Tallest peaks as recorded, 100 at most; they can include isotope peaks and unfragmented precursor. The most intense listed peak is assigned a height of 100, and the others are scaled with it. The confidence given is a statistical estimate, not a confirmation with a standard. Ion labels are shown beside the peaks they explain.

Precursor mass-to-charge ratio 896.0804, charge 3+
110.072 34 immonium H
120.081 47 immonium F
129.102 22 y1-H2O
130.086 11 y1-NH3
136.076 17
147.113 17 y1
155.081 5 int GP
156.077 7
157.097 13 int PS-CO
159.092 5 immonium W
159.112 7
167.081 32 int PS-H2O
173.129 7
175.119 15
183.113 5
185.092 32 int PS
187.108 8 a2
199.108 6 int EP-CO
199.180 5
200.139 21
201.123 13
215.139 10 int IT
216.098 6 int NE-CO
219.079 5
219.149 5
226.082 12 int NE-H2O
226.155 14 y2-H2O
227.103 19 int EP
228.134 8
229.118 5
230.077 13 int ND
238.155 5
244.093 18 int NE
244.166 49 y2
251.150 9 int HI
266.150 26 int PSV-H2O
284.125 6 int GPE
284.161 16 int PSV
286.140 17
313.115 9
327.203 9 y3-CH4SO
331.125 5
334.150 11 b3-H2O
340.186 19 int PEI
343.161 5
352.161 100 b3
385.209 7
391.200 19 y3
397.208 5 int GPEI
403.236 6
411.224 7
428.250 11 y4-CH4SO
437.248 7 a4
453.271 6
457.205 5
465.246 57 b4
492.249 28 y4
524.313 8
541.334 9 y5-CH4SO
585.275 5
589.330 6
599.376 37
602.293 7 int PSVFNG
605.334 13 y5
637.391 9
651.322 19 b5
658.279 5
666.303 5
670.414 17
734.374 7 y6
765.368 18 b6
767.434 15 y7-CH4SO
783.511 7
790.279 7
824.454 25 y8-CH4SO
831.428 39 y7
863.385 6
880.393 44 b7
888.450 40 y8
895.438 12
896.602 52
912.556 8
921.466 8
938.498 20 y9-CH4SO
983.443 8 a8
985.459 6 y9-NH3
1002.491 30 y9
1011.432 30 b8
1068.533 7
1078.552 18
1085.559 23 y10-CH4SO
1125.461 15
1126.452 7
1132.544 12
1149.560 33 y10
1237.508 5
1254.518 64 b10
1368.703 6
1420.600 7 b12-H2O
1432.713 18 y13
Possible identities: {"DVHIWNDMNEPSVFNGPEITM[Oxidation]PK": "85%", "DVHLWNDMNEPSVFNGPEITM[Oxidation]PK": "10%"}
The sequence fits with Ile and with Leu.
Elemental formula: C118H176N30O38S2; Theoretical neutral mass: 2685.2203 Da; Error: -0.4 ppm; Residues the ladder does not order: D1-H3, N9-E10, P11-V13

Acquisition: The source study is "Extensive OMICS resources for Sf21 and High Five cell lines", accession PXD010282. The study covers Spodoptera frugiperda and Trichoplusia ni. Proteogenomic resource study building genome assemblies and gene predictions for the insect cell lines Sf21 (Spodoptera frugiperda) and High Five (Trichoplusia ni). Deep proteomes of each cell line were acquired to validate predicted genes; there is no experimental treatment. The digestion used trypsin. Fragment m/z values are singly charged equivalents where a charge could be assigned, and as recorded otherwise.